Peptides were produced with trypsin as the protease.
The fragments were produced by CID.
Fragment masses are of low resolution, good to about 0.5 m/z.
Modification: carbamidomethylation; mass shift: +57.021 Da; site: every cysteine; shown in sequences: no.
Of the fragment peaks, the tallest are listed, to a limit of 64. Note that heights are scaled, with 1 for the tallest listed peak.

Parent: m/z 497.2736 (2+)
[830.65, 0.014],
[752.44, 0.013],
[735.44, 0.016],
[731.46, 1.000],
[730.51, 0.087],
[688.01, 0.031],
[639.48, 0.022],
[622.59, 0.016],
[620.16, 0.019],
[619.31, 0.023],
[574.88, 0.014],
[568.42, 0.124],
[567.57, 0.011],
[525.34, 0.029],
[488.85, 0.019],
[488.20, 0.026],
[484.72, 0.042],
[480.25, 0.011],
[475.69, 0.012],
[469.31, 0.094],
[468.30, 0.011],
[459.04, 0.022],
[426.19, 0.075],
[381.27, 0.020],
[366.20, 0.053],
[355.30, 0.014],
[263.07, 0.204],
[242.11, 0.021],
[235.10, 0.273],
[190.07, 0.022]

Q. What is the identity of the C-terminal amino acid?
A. R, arginine.

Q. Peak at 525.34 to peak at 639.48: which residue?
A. The two peaks differ by 114.14; this matches asparagine (N), residue mass 114.04.

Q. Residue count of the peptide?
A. The peptide is 8 residues long.

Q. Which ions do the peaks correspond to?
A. y2 +GR(+10.01) (242.11); y3 +L (355.30); y4 +N (469.31); y5 +V (568.42); y6 +Y (731.46); y6 2+ (366.20); b2 +YV (263.07); b3 +Y (426.19); b4 +V (525.34); b5 +N (639.48); b6 +L (752.44); a2 or y4 2+ (235.10); precursor-H2O 2+ (488.20)

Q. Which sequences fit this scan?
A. YVYVNLGR(+10.01)
Est. probability: 99%

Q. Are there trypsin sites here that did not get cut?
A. Missed cleavages: none.

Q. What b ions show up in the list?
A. b2, b3, b4, b5 and b6.

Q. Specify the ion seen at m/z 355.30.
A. The ion at m/z 355.30 is y3, corresponding to the last 3 residues (LGR), charge 1+.

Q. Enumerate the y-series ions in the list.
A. y2, y3, y4, y5 and y6.